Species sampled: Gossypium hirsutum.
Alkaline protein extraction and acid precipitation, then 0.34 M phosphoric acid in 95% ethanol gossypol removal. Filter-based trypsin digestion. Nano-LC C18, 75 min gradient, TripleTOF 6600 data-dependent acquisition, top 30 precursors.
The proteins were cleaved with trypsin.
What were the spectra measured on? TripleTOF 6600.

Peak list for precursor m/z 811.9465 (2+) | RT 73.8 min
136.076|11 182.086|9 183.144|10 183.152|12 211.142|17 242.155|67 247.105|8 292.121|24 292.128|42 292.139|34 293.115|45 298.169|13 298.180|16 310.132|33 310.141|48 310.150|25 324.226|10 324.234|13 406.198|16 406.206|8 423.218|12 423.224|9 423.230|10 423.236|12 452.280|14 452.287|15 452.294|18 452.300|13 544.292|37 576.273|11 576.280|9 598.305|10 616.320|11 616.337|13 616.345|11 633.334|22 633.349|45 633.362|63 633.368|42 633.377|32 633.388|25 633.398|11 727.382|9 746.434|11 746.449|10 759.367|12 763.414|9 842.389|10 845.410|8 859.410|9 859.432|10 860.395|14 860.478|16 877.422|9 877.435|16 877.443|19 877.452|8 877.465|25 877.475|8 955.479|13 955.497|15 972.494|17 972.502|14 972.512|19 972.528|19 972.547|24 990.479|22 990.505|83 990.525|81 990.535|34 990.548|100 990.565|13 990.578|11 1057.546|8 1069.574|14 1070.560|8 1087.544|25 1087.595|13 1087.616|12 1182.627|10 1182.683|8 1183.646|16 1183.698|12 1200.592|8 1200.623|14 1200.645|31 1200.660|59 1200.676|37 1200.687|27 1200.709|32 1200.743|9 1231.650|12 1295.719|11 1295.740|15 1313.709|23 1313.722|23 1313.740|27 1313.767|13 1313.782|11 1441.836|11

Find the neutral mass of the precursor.
The value is 1621.878 Da, the product of (m/z − 1.00728) and 2.

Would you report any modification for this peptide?
No modifications to list.

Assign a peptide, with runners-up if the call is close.
ITTVNSFNLPILQY
Estimated probability: 99%

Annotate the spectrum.
310.141 is y(2), 423.224 is y(3), 633.362 is y(5), 746.449 is y(6), 860.478 is y(7), 616.337 is b(6), 877.443 is b(8), 990.525 is b(9), 1087.595 is b(10), 1200.660 is b(11), 1313.740 is b(12), 292.128 is y(2)-H2O, 293.115 is y(2)-NH3, 406.198 is y(3)-NH3, 298.180 is b(3)-H2O, 859.432 is b(8)-H2O, 972.512 is b(9)-H2O, 1069.574 is b(10)-H2O, 1070.560 is b(10)-NH3, 1183.646 is b(11)-NH3, 1295.740 is b(12)-H2O, 324.226 is int(LPI), 452.287 is int(PILQ), 136.076 is imm. Y

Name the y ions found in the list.
y2, y3, y5, y6 and y7.